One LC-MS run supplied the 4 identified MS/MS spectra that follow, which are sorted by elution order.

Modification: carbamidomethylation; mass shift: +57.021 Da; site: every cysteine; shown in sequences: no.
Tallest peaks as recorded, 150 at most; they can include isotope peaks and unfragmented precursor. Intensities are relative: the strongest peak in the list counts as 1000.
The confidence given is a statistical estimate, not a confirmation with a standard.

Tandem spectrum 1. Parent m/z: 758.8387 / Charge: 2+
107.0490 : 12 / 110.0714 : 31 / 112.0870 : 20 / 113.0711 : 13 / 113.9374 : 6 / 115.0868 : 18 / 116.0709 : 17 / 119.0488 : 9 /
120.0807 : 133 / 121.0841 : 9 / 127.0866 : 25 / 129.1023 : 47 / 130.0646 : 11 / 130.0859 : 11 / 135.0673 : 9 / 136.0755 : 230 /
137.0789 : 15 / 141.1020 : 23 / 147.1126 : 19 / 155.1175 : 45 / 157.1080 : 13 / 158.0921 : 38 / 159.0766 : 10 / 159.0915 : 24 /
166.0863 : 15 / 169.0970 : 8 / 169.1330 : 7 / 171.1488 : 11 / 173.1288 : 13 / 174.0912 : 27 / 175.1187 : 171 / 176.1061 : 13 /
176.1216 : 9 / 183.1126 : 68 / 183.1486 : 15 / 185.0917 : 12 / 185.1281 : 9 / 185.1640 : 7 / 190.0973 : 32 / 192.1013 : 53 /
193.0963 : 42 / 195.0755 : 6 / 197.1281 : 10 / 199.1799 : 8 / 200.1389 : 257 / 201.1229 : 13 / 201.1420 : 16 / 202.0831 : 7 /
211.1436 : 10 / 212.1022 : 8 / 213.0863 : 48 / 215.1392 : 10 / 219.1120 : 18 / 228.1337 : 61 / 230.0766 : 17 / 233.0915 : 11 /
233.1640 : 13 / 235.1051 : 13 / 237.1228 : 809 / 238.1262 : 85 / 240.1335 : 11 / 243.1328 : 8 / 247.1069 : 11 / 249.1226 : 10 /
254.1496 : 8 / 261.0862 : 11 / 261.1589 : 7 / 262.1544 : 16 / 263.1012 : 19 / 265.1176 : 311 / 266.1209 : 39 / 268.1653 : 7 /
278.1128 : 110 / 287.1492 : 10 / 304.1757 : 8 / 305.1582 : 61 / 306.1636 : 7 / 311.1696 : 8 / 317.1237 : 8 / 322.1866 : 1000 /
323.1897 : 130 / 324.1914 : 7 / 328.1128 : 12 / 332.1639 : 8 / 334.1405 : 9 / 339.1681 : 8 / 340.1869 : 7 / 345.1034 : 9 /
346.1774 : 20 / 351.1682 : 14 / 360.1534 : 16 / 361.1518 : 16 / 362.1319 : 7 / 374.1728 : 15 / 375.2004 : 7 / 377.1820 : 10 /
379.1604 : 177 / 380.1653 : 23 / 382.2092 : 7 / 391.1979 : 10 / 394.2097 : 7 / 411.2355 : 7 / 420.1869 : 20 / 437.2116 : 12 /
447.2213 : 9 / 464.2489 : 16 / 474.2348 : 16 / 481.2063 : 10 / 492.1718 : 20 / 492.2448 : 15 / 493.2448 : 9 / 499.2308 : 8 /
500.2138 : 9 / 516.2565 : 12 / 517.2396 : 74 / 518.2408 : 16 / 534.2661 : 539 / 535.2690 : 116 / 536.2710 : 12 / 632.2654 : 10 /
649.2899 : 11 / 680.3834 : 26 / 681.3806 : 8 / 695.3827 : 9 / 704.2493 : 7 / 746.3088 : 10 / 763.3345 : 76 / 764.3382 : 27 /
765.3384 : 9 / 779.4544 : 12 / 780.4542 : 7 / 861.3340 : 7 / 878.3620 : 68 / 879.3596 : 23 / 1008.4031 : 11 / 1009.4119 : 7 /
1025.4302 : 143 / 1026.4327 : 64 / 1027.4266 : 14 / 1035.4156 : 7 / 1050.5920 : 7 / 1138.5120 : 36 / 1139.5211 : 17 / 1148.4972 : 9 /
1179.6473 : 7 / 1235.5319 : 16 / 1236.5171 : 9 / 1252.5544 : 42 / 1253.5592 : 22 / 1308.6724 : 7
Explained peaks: y1 +R 175.12 | y2 +F 322.19 | y3 +D 437.21 | y4 +P 534.27 | y5 +D 649.29 | y6 +N 763.33 | y7 +D 878.36 | y8 +F 1025.43 | y9 +I 1138.51 | y10 +N 1252.55 | b2 +TY 265.12 | b3 +N 379.16 | b4 +I 492.24 | y1-H2O 157.11 | y1-NH3 158.09 | y2-H2O 304.18 | y2-NH3 305.16 | y3-NH3 420.19 | y4-H2O 516.26 | y4-NH3 517.24 | y5-NH3 632.27 | y6-NH3 746.31 | y7-NH3 861.33 | y8-NH3 1008.40 | y10-NH3 1235.53 | b2-H2O 247.11 | b3-H2O 361.15 | b3-NH3 362.13 | b4-H2O 474.23 | a2 237.12 | a3 351.17 | a4 464.25 | internal DP-CO 185.09 | internal NI-CO 200.14 | internal DN-CO 202.08 | internal DP 213.09 | internal NI 228.13 | internal DN 230.08 | internal IF-CO 233.16 | internal FD-CO 235.11 | internal IF 261.16 | internal FD 263.10 | internal YN 278.11 | internal DPD 328.11 | internal DND 345.10 | internal PDF 360.15 | internal NIF 375.20 | internal YNI 391.20 | internal FDND 492.17 | R-NH3 immonium 112.09 | F immonium 120.08 | Y immonium 136.08 | F immonium isotope 121.08 | Y immonium isotope 137.08 | y1 isotope 176.12 | internal NI-CO isotope 201.14 | a2 isotope 238.13 | b2 isotope 266.12 | y2-NH3 isotope 306.16 | y2 isotope 323.19 | y2 2nd isotope 324.19 | b3 isotope 380.17 | b4 isotope 493.24 | y4-NH3 isotope 518.24 | y4 isotope 535.27 | y4 2nd isotope 536.27 | y6 isotope 764.34 | y6 2nd isotope 765.34 | y7 isotope 879.36 | y8-NH3 isotope 1009.41 | y8 isotope 1026.43 | y9 isotope 1139.52 | y10 isotope 1253.56
Top hit: TYNIFDNDPDFR
Match confidence: 0.99
PTMs: none | Calculated mass: 1515.6630 Da | Stretches of unproven order: T1-Y2

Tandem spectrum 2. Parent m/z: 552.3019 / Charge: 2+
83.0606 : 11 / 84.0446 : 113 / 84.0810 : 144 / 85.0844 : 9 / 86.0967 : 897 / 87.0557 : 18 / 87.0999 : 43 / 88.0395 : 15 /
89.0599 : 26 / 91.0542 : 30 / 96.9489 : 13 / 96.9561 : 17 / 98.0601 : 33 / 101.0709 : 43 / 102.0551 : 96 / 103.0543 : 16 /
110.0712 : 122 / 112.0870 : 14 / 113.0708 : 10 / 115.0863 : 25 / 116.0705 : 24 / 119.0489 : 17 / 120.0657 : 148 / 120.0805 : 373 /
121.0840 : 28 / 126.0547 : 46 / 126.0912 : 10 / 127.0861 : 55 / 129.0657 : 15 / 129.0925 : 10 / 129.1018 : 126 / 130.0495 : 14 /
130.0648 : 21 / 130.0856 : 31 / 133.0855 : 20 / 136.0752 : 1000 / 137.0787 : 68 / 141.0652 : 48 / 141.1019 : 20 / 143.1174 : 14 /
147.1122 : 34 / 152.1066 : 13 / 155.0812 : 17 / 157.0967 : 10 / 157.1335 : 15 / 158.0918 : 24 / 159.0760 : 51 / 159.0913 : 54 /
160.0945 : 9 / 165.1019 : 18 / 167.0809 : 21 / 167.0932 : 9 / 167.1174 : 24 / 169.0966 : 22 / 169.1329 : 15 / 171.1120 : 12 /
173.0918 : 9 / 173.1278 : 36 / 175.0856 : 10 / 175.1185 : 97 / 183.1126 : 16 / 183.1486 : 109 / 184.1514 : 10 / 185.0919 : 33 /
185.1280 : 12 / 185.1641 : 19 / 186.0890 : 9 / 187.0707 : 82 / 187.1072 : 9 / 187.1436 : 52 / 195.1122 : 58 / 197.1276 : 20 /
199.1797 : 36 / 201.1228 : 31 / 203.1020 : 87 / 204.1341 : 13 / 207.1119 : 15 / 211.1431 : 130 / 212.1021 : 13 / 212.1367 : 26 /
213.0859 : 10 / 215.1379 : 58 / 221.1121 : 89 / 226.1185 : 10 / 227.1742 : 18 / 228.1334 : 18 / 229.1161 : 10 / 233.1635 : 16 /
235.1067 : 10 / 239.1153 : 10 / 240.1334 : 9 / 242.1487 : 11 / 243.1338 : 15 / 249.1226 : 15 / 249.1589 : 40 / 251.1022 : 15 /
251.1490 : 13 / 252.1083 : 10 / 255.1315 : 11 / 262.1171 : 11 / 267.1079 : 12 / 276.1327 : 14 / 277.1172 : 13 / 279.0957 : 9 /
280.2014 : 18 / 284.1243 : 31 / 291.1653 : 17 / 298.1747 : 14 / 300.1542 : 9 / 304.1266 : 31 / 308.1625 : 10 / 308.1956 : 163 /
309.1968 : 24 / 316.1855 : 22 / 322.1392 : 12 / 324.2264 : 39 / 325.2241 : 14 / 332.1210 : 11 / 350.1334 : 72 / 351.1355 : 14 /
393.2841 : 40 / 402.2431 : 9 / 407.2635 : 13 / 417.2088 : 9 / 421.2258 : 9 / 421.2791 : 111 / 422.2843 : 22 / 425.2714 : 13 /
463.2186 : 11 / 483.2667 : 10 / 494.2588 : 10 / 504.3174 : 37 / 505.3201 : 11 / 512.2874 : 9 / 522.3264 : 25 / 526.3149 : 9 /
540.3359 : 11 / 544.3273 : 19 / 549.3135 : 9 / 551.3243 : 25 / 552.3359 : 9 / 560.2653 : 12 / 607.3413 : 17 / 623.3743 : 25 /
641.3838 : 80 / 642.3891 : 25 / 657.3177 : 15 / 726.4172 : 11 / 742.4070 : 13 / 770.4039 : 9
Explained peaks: y1 +T 120.07 | y2 +T 221.11 | y5 +PIL 544.33 | y6 +P 641.38 | b2 +AD 187.07 | b3 +Y 350.13 | b4 +L 463.22 | b5 +P 560.27 | b6 +P 657.32 | b7 +I 770.40 | y1-H2O 102.06 | y2-H2O 203.10 | y3-H2O 316.19 | y5-H2O 526.31 | y6-H2O 623.37 | b3-H2O 332.12 | a2 159.08 | a3 322.14 | a7 742.41 | internal PP-CO 167.12 | internal LP-CO 183.15 | internal LT-CO 187.14 | internal PP 195.11 | internal LT-H2O 197.13 | internal IL-CO 199.18 | internal LP 211.14 | internal LT 215.14 | internal IL 227.17 | internal DY-CO 251.10 | internal DY 279.10 | internal LPP 308.20 | internal PIL 324.23 | internal LPPI 421.28 | internal PILT 425.27 | internal PPILT 522.33 | L/I immonium 86.10 | D immonium 88.04 | Y immonium 136.08 | L/I immonium isotope 87.10 | Y immonium isotope 137.08 | internal LP-CO isotope 184.15 | internal LPP isotope 309.20 | b3 isotope 351.14 | internal LPPI isotope 422.28 | y6 isotope 642.39
Top hit: ADYLPPILTT
Match confidence: 0.99
PTMs: none | Calculated mass: 1102.5910 Da | Stretches of unproven order: A1-D2

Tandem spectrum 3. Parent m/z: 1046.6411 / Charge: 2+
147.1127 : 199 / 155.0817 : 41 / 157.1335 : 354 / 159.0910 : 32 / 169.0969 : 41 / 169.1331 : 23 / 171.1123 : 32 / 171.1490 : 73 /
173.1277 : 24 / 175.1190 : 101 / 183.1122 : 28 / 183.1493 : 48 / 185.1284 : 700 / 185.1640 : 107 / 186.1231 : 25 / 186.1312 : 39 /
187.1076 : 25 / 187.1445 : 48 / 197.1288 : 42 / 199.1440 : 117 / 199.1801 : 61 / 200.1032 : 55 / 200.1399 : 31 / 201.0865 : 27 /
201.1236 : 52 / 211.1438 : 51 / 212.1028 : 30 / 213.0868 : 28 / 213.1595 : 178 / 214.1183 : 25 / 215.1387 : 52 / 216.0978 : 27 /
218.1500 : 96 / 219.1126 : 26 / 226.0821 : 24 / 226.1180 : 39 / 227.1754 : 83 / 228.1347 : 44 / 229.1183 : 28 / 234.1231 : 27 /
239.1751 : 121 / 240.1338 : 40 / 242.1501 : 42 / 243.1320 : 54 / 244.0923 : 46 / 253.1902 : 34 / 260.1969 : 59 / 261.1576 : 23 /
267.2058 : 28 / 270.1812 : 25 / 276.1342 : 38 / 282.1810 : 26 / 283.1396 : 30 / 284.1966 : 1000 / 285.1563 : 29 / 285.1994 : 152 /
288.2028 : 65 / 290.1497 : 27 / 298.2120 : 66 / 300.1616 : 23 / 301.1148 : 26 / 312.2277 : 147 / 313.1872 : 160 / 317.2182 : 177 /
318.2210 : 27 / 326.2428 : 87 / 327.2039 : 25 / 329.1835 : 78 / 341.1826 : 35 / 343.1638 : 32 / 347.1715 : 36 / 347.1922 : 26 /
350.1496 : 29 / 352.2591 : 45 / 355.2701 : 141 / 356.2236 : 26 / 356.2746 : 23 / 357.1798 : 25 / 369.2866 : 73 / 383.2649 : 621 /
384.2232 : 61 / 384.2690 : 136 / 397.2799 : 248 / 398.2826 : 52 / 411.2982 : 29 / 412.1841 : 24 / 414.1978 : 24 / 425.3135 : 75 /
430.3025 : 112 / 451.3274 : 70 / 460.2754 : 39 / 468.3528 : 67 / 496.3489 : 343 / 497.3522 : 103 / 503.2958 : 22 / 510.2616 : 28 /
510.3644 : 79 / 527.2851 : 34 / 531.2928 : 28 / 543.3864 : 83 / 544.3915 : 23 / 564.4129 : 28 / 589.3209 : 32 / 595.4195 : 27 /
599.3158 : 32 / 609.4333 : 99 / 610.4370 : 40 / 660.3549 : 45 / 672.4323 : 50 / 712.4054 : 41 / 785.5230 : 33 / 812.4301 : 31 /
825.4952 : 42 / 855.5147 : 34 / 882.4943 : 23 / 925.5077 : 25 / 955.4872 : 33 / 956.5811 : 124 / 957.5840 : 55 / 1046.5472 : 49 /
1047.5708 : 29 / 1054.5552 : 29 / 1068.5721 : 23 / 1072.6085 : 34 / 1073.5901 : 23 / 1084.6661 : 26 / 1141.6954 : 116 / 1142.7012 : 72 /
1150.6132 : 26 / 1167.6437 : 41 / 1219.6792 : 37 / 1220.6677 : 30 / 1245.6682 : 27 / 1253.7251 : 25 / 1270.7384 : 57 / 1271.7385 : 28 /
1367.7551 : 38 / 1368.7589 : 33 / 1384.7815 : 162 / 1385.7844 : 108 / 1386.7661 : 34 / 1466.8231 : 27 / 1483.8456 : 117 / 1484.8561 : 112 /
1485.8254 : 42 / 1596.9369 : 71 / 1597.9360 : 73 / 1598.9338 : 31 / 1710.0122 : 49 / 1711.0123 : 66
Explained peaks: y1 +K 147.11 | y2 +L 260.20 | y3 +G 317.22 | y4 +L 430.30 | y5 +L 543.39 | y6 +E 672.43 | y9 +GNL 956.58 | y10 +K 1084.67 | y11 +G 1141.70 | y12 +E 1270.74 | y13 +N 1384.78 | y14 +V 1483.85 | y15 +L 1596.94 | y16 +L 1710.01 | y16++ 855.51 | b2 +AI 185.13 | b3 +V 284.20 | b4 +V 383.26 | b5 +L 496.35 | b6 +L 609.43 | y13-NH3 1367.76 | y14-NH3 1466.82 | a2 157.13 | a4 355.27 | a5 468.35 | internal LG 171.11 | internal VV-CO 171.15 | internal IV-CO 185.16 | internal GK 186.12 | internal VV 199.14 | internal LL-CO 199.18 | internal NL-CO 200.14 | internal IV 213.16 | internal VN 214.12 | internal LE-CO 215.14 | internal NE-CO 216.10 | internal NE-H2O 226.08 | internal LL 227.18 | internal NL 228.13 | internal LE 243.13 | internal NE 244.09 | internal GNL 285.16 | internal NEG 301.11 | internal IVV 312.23 | internal VLL 326.24 | internal LVN 327.20 | internal VNE 343.16 | internal NLE 357.18 | internal LLGL 397.28 | internal GNLE 414.20 | internal IVVL 425.31 | b2 isotope 186.13 | b3 isotope 285.20 | y3 isotope 318.22 | a4 isotope 356.27 | b4 isotope 384.27 | internal LLGL isotope 398.28 | b5 isotope 497.35 | y5 isotope 544.39 | b6 isotope 610.44 | y9 isotope 957.58 | y11 isotope 1142.70 | y12 isotope 1271.74 | y13-NH3 isotope 1368.76 | y13 isotope 1385.78 | y14 isotope 1484.86 | y15 isotope 1597.94 | y15 2nd isotope 1598.93 | y16 isotope 1711.01
Top hit: AIVVLLVNEGKGNLELLGLK
Match confidence: 0.99
PTMs: none | Calculated mass: 2091.2667 Da | Stretches of unproven order: A1-I2, G12-L14

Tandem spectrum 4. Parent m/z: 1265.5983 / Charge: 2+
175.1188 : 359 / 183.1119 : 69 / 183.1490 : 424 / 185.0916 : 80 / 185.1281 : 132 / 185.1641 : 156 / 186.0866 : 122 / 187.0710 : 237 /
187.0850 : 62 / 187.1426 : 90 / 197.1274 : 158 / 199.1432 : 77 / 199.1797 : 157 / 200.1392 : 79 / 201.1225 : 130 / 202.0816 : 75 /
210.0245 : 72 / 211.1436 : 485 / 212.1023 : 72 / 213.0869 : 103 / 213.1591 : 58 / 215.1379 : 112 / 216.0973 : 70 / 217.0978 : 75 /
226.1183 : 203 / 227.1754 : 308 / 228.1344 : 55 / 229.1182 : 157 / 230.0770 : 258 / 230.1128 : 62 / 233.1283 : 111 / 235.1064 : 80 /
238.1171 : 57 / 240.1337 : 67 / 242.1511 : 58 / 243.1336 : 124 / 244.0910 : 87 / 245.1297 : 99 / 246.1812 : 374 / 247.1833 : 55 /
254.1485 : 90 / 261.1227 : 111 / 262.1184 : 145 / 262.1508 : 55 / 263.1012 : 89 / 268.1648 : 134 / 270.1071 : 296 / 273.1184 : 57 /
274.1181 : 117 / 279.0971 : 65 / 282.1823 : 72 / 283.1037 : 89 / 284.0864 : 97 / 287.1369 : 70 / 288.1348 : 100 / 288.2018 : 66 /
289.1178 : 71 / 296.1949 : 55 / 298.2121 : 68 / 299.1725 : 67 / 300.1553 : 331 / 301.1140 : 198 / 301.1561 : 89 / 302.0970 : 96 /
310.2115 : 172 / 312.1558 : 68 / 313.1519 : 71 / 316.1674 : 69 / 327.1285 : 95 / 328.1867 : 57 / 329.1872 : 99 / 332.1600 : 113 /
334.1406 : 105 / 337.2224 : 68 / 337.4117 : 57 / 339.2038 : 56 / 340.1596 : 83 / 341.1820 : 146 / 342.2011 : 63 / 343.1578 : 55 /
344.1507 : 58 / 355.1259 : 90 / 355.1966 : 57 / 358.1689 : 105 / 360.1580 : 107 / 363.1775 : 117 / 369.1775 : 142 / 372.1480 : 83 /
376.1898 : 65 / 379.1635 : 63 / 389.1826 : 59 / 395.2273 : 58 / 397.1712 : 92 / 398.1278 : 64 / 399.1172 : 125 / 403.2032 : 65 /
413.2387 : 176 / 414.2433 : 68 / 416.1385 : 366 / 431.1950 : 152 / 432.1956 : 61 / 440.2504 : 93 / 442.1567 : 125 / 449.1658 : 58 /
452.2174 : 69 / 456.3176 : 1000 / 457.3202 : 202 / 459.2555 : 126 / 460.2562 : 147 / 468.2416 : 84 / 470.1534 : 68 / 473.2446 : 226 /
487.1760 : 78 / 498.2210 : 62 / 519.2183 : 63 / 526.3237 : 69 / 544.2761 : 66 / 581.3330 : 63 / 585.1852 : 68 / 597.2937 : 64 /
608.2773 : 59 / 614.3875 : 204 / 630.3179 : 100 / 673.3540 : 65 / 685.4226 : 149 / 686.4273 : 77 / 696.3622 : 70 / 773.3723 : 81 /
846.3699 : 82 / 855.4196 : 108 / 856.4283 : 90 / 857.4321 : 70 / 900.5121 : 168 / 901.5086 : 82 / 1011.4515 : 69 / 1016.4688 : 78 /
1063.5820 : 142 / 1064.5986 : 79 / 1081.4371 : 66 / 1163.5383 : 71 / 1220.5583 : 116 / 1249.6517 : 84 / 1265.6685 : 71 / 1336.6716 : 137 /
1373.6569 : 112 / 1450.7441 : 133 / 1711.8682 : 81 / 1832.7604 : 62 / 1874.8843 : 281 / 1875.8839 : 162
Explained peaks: y2 +VK 246.18 | y4 +PI 456.32 | y6 +GT 614.39 | y7 +A 685.42 | y9 +SQ 900.51 | y10 +Y 1063.58 | y11 +W 1249.65 | y12 +S 1336.67 | b2 +DA 187.07 | b3 +N 301.11 | b4 +D 416.14 | b5 +A 487.18 | b3-H2O 283.10 | b3-NH3 284.09 | b4-H2O 398.13 | b4-NH3 399.12 | b5-NH3 470.15 | b6-NH3 585.19 | a3 273.12 | internal AGT-H2O 212.10 | internal AGT 230.11 | internal SQA 287.14 | internal DAD 302.10 | internal PIV 310.21 | internal ADF 334.14 | internal QAGT 358.17 | internal ANDA 372.15 | internal YSQ 379.16 | internal DADF 449.17 | y2 isotope 247.18 | y4 isotope 457.32 | y7 isotope 686.43 | y9 isotope 901.51
Top hit: DANDADFANFLSWYSQAGTPIVK
Match confidence: 0.99
PTMs: none | Calculated mass: 2529.1812 Da | Stretches of unproven order: D1-A2, D6-L11, S15-Q16, G18-T19, P20-I21, V22-K23

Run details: Digestion of the proteins employed trypsin. These are HCD spectra.